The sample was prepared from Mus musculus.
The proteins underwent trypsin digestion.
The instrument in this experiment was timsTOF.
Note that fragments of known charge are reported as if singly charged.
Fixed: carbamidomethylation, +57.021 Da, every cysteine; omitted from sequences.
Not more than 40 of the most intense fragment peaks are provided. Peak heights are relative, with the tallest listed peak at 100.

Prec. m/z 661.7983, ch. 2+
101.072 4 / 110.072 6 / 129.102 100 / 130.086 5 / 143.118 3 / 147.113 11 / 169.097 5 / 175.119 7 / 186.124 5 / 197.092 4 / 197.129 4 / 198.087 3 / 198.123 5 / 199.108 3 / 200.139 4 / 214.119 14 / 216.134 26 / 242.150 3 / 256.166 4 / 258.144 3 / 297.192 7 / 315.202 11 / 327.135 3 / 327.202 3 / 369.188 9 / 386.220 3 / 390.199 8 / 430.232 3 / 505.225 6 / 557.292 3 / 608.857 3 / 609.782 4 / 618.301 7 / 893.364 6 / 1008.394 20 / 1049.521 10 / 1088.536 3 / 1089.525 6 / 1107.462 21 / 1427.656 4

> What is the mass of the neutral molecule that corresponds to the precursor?
1321.582 Da, found by subtracting 1.00728 from the m/z and multiplying the difference by 2.

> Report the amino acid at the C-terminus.
Lysine (K).

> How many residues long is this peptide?
11 residues in total.

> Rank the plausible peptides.
SKVDCDLDNEK - 99%

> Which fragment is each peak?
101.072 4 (?) / 110.072 6 (?) / 129.102 100 (y1-H2O) / 130.086 5 (y1-NH3) / 143.118 3 (?) / 147.113 11 (y1) / 169.097 5 (?) / 175.119 7 (?) / 186.124 5 (?) / 197.092 4 (?) / 197.129 4 (?) / 198.087 3 (?) / 198.123 5 (b2-H2O) / 199.108 3 (b2-NH3) / 200.139 4 (?) / 214.119 14 (?) / 216.134 26 (b2) / 242.150 3 (?) / 256.166 4 (?) / 258.144 3 (y2-H2O) / 297.192 7 (b3-H2O) / 315.202 11 (b3) / 327.135 3 (?) / 327.202 3 (?) / 369.188 9 (?) / 386.220 3 (?) / 390.199 8 (y3) / 430.232 3 (b4) / 505.225 6 (y4) / 557.292 3 (?) / 608.857 3 (?) / 609.782 4 (?) / 618.301 7 (?) / 893.364 6 (y7) / 1008.394 20 (y8) / 1049.521 10 (?) / 1088.536 3 (?) / 1089.525 6 (?) / 1107.462 21 (y9) / 1427.656 4 (?)

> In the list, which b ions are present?
b2, b3 and b4.

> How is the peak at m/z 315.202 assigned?
What appears at m/z 315.202 is b3, namely the first 3 residues (SKV), charge 1+.

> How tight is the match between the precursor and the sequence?
Against the calculated m/z of 661.7983, the error is 0.0 ppm.

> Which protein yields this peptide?
Interferon-gamma-inducible GTPase Ifgga3 protein (Gm4841, E9QAA8), residues 184 to 194.